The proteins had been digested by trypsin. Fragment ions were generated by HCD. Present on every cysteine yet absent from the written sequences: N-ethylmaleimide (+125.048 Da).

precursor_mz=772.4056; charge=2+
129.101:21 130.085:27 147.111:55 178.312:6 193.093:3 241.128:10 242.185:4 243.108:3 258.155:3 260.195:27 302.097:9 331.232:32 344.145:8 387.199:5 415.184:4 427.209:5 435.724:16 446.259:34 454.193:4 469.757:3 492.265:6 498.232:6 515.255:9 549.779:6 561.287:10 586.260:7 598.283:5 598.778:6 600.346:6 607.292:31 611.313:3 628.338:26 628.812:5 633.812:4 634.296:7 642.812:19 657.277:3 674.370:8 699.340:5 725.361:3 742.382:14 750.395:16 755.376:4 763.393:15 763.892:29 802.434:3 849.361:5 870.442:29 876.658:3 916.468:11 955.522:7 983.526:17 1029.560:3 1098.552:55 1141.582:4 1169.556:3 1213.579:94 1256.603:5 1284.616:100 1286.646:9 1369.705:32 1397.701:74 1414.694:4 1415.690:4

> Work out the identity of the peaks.
y1 +K at 147.11; y2 +I at 260.20; y3 +A at 331.23; y4 +D at 446.26; y5 +D at 561.29; y6 +L at 674.37; y7 +Q at 802.43; y8 +N at 916.47; y9 +I at 1029.56; y11 +EQ at 1286.65; b2 +TR at 258.16; b3 +E at 387.20; b4 +Q at 515.26; b5 +I at 628.34; b6 +N at 742.38; b7 +Q at 870.44; b7 2+ at 435.72; b8 +L at 983.53; b8 2+ at 492.27; b9 +D at 1098.55; b9 2+ at 549.78; b10 +D at 1213.58; b10 2+ at 607.29; b11 +A at 1284.62; b11 2+ at 642.81; b12 +I at 1397.70; y1-H2O at 129.10; y1-NH3 at 130.09; y2-H2O at 242.19; b2-NH3 at 241.13; b4-NH3 at 498.23; b5-NH3 at 611.31; b6-NH3 at 725.36; b7-NH3 2+ at 427.21; b10-H2O 2+ at 598.28; b10-NH3 2+ at 598.78; b11-H2O 2+ at 633.81; b11-NH3 2+ at 634.30; a5 at 600.35; a12 at 1369.71; precursor-H2O 2+ at 763.39; precursor-NH3 2+ at 763.89; int. NQ at 243.11; int. DDA at 302.10; int. LDD at 344.15; int. LDDA at 415.18

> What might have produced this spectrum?
TREQINQLDDAIK
Est. probability: 0.99

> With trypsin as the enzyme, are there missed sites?
Number missed: 1, directly after R2.